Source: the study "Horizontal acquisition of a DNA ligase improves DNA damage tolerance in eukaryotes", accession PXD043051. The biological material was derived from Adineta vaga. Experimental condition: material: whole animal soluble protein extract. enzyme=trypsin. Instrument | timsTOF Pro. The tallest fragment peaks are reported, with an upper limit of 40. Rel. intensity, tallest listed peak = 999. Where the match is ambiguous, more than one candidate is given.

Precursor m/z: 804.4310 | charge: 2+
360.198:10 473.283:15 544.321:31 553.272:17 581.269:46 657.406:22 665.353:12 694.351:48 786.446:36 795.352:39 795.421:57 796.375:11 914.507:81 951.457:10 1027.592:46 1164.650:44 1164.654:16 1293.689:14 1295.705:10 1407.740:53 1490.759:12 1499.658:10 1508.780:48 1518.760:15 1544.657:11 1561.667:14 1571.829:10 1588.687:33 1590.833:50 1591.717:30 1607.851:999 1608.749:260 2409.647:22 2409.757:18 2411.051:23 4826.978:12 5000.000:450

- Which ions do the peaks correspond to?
  360.20 = y3, 473.28 = y4, 544.32 = y5, 657.41 = y6, 786.45 = y7, 914.51 = y8, 1027.59 = y9, 1164.65 = y10, 1293.69 = y11, 1407.74 = y12, 1508.78 = y13, 581.27 = b5, 694.35 = b6, 951.46 = b8, 1490.76 = y13-H2O, 553.27 = a5, 795.42 = precursor-H2O(2+), 1607.85 = precursor

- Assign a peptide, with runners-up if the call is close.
  VTNEHIQELALGQR
Confidence in the match: 99%

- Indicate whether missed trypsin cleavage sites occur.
  There are none.

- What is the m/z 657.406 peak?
  The signal at m/z 657.406 is annotated y6: the last 6 residues (LALGQR), charge 1+.

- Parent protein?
  DNA-directed RNA polymerase subunit beta (KXQ929_LOCUS1482, A0A818KS88, Adineta steineri), residues 621 to 634; the same sequence is also encoded elsewhere (other genes: 3).